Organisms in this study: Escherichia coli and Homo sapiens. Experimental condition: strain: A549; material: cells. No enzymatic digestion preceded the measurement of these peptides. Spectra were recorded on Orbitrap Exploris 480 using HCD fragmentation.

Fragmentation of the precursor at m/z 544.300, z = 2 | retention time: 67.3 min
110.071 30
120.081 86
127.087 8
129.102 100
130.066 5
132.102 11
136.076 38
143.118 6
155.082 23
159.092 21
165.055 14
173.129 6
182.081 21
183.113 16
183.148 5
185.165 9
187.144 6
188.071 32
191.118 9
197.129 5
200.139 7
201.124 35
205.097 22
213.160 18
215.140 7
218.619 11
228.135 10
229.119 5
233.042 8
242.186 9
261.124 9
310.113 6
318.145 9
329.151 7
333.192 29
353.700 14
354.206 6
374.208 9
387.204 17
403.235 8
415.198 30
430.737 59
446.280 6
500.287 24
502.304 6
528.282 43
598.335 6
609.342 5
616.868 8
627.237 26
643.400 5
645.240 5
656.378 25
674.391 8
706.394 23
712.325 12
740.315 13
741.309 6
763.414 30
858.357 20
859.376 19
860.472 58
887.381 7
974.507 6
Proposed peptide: GGLPGPYIKW
Certainty: 0.99
Mods: none | Elemental formula: C54H78N12O12 | Monoisotopic mass: 1086.5862 Da | Cleavages seen: 7 of 9 | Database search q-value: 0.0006 | Species: Homo sapiens | Neutral mass: 1086.585 Da | Order taken from the database: G1-L3
Ions assigned: 205.097 (y1), 333.192 (y2), 446.280 (y3), 609.342 (y4), 706.394 (y5), 353.700 (y5^2), 763.414 (y6), 860.472 (y7), 430.737 (y7^2), 228.135 (b3), 200.139 (a3), 318.145 (internal GPY), 374.208 (internal PYI), 415.198 (internal PGPY), 502.304 (internal PYIK), 528.282 (internal PGPYI), 656.378 (internal PGPYIK), 136.076 (Y immonium), 159.092 (W immonium)